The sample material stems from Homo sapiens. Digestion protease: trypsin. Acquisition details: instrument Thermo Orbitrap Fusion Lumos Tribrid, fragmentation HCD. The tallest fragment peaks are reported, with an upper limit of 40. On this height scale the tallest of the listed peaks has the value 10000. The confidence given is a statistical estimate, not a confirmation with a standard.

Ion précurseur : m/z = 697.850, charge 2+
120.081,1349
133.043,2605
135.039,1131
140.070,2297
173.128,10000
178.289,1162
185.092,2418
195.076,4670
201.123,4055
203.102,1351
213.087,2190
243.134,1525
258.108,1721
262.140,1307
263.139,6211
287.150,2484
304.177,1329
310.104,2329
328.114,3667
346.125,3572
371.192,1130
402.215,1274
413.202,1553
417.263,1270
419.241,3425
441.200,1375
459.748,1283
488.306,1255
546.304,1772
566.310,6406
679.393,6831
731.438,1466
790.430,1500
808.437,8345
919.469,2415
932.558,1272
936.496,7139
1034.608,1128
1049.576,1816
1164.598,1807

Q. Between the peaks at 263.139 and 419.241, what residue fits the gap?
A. For a gap of 156.102, the match is arginine (R), with residue mass 156.101.

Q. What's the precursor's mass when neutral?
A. 1393.685 Da, calculated as (m/z − 1.00728) × 2.

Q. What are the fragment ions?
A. 263.139 (y2), 419.241 (y3), 566.310 (y4), 679.393 (y5), 808.437 (y6), 936.496 (y7), 1049.576 (y8), 1164.598 (y9), 346.125 (b3), 402.215 (y3-17), 790.430 (y6-18), 919.469 (y7-17), 459.748 (y7-18^2), 213.087 (b2-18), 328.114 (b3-18), 441.200 (b4-18), 203.102 (a2), 243.134 (int. EL), 258.108 (int. QE), 304.177 (int. FR), 371.192 (int. LQE), 417.263 (int. LFR), 546.304 (int. ELFR), 120.081 (immonium F)

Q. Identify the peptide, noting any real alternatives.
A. ETDLQELFRPF
Reliability: 0.99
Next best: -

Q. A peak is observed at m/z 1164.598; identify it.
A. Assignment for m/z 1164.598: y9, i.e. the last 9 residues (DLQELFRPF), charge 1+.

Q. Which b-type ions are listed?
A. b3.

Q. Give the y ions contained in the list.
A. y2, y3, y4, y5, y6, y7, y8 and y9.

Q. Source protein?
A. Eukaryotic translation initiation factor 3 subunit G (EIF3G, O75821), residues 252 to 262.